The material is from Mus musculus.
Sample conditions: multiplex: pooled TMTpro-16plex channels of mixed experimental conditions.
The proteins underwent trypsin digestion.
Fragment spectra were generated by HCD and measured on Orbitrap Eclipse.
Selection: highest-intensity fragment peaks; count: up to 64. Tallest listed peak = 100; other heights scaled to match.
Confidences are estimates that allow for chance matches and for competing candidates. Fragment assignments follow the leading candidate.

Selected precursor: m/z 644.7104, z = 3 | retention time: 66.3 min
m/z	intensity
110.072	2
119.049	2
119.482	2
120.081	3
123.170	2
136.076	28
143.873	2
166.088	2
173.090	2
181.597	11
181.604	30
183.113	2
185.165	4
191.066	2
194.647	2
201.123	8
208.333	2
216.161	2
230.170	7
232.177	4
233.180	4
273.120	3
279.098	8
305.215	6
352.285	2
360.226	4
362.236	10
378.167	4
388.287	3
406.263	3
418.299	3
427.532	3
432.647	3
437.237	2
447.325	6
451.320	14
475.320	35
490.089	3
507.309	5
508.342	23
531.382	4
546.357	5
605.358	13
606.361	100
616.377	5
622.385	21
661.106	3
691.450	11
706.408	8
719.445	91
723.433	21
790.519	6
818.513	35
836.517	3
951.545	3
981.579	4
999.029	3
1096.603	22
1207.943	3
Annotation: 451.320 -> y1 +K(tmtpro), 508.342 -> y2 +G, 622.385 -> y3 +N, 723.433 -> y4 +T, 836.517 -> y5 +I, 951.545 -> y6 +D, 362.236 -> b1 +(tmtpro)-G, 475.320 -> b2 +I, 606.361 -> b3 +M, 719.445 -> b4 +L, 818.513 -> b5 +V, 981.579 -> b6 +Y, 1096.603 -> b7 +D, 605.358 -> y3-NH3, 706.408 -> y4-NH3, 447.325 -> a2, 691.450 -> a4, 790.519 -> a5, 273.120 -> TNG internal, 279.098 -> YD internal, 378.167 -> VYD internal, 136.076 -> immonium Y, 305.215 -> tag ion
Best match: (tmtpro)-GIMLVYDITNGK(tmtpro) [99%]
PTMs: a TMTpro tag on the N-terminus and a TMTpro tag on K12
Chemical formula: C75[13C]14H148N16[15N]4O24S
Share of listed intensity explained: 77%
Bond coverage: 11 of 11
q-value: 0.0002
Source protein: Ras-related protein Rab-10 (Rab10, P61027)
Protein positions: 84-95
Species: Mus musculus
Precursor neutral mass: 1931.109 Da
Specificity: one end was not made by the enzyme